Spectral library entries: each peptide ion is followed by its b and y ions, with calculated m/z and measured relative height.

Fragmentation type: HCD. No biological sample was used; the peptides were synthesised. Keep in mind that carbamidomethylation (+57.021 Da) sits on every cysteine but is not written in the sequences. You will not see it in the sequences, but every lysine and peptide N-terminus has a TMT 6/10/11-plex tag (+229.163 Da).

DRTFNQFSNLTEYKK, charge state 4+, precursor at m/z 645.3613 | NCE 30
251.153	138	b2++
301.677	103	b3++
345.197	207	b1
367.270	138	y2++
375.211	52	b4++
376.276	431	y1
432.232	276	b5++
448.802	844	y3++
496.262	500	b6++
501.298	17	b2
513.323	362	y4++
563.847	999	y5++
569.796	362	b7++
613.312	258	b8++
620.389	362	y6++
670.333	379	b9++
677.411	310	y7++
720.927	517	y8++
726.875	155	b10++
733.534	17	y2
735.056	86	b14+++
745.416	69	y14+++
777.399	69	b11++
794.461	207	y9++
841.920	138	b12++
858.490	34	y10++
863.457	34	b5
915.512	34	y11++
989.046	17	y12++
991.516	34	b6
1025.640	17	y4
1039.570	34	y13++

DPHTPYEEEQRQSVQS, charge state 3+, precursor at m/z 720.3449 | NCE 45
106.050	40	y1
234.108	20	y2
290.158	140	b3++
340.682	40	b4++
345.197	999	b1
442.250	210	b2
579.309	120	b3
680.357	20	b4
832.427	30	y7
961.470	20	y8
1090.512	20	y9
1219.555	30	y10
1382.618	10	y11
1479.671	20	y12

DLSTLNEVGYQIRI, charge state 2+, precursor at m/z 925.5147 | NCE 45
288.203	130	y2
345.197	999	b1
401.287	30	y3
458.281	210	b2
545.313	260	b3
646.361	270	b4
749.430	60	y6
759.445	190	b5
848.499	140	y7
873.488	220	b6
977.541	20	y8
1002.531	210	b7
1091.584	90	y9
1101.599	50	b8
1158.620	90	b9
1204.668	50	y10
1305.716	40	y11
1392.748	140	y12
1505.832	110	y13

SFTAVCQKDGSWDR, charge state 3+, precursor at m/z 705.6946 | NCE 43
175.119	999	y1
290.146	70	y2
317.202	390	b1
464.271	230	b2
476.225	50	y3
563.257	40	y4
565.318	380	b3
620.279	969	y5
636.355	519	b4
690.830	30	y9++
735.306	60	y6
735.424	200	b5
740.364	20	y10++
748.403	80	b9++
775.883	20	y11++
776.913	20	b10++
826.407	20	y12++
895.455	60	b6
970.982	30	b13++
1023.513	20	b7
1092.564	10	y7

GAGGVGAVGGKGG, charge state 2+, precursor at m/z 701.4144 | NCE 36
287.192	360	b1
358.229	420	b2
415.250	230	b3
416.248	30	y8++
472.272	470	b4
490.319	170	y3
547.340	270	y4
571.340	559	b5
604.362	999	y5
628.362	310	b6
635.388	579	b11++
663.898	220	b12++
699.399	759	b7
703.430	470	y6
774.467	190	y7
798.467	500	b8
831.489	729	y8
855.489	140	b9
912.510	120	b10
930.557	140	y9
987.578	110	y10
1044.600	250	y11
1115.637	170	y12

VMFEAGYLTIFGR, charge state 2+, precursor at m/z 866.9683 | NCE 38
175.119	400	y1
232.140	120	y2
329.239	999	b1
379.209	170	y3
460.279	500	b2
492.293	110	y4
593.341	90	y5
607.348	240	b3
706.425	80	y6
736.390	390	b4
807.427	160	b5
864.449	529	b6
869.488	50	y7
926.509	140	y8
997.547	320	y9
1027.512	310	b7
1126.589	110	y10
1140.596	110	b8
1241.644	90	b9
1273.658	190	y11
1404.698	250	y12
1558.818	50	b12

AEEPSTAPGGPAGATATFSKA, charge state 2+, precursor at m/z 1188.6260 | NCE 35
301.207	200	b1
430.250	490	b2
447.313	120	y2
534.345	250	y3
559.292	999	b3
656.345	90	b4
681.413	220	y4
731.399	160	y14++
743.377	200	b5
782.461	230	y5
817.441	60	y16++
844.425	500	b6
853.498	210	y6
909.483	50	y18++
915.462	909	b7
954.546	220	y7
1012.515	40	b8
1025.583	90	y8
1069.536	80	b9
1082.604	200	y9
1126.558	120	b10
1144.102	70	b20++
1153.641	100	y10
1250.694	240	y11
1294.648	60	b12
1307.716	180	y12
1364.737	100	y13
1422.706	40	b14
1461.790	699	y14
1532.827	80	y15
1817.959	50	y18

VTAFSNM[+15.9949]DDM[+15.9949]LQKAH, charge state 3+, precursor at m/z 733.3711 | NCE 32
156.077	999	y1
227.114	250	y2
292.690	40	y3++
329.239	190	b1
356.719	70	y4++
413.261	140	y5++
430.286	80	b2
486.779	130	y6++
501.323	230	b3
544.292	150	y7++
584.372	310	y3
601.805	50	y8++
648.392	390	b4
675.323	30	y9++
735.424	250	b5
775.861	40	y11++
825.514	150	y5
849.467	240	b6
935.437	40	y14++
986.500	70	b13++
996.502	40	b7
1022.018	100	b14++
1111.529	60	b8
1226.556	60	b9

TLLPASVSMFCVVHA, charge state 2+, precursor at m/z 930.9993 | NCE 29
227.114	999	y2
326.182	290	y3
331.218	120	b1
425.251	60	y4
444.302	250	b2
557.386	829	b3
585.281	110	y5
725.476	80	b5
732.350	40	y6
812.508	70	b6
886.475	579	b14++
911.576	170	b7
950.422	60	y8
998.608	120	b8
1049.491	20	y9
1129.649	120	b9
1136.523	20	y10
1207.560	10	y11
1276.717	120	b10
1304.613	300	y12
1417.697	50	y13
1436.748	100	b11
1530.781	20	y14
1535.816	150	b12
1634.885	260	b13

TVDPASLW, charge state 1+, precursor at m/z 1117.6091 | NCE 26
331.218	40	b1
430.286	80	b2
545.313	999	b3
573.303	60	y5
642.366	20	b4
688.330	10	y6
713.403	110	b5
800.435	180	b6
913.519	330	b7

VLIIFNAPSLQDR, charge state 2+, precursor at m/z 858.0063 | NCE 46
175.119	579	y1
290.146	60	y2
329.239	999	b1
418.204	40	y3
442.323	889	b2
531.289	40	y4
555.407	519	b3
618.321	20	y5
668.491	260	b4
715.373	120	y6
786.410	50	y7
815.559	80	b5
900.453	40	y8
929.602	40	b6
1000.639	20	b7
1047.522	50	y9
1160.606	40	y10
1273.690	20	y11
1386.774	30	y12

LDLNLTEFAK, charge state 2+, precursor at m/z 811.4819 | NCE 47
343.254	260	b1
376.276	240	y1
447.313	140	y2
458.281	999	b2
571.365	160	b3
594.381	90	y3
685.408	280	b4
723.424	40	y4
798.492	60	b5
824.472	30	y5
899.540	30	b6
937.556	10	y6
1028.583	30	b7

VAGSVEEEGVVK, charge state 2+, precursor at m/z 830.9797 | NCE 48
329.239	999	b1
376.276	519	y1
400.276	440	b2
457.297	400	b3
475.344	220	y2
544.329	569	b4
574.413	50	y3
631.434	80	y4
643.398	160	b5
760.477	20	y5
772.440	180	b6
889.519	20	y6
901.483	90	b7
1030.525	40	b8
1087.547	50	b9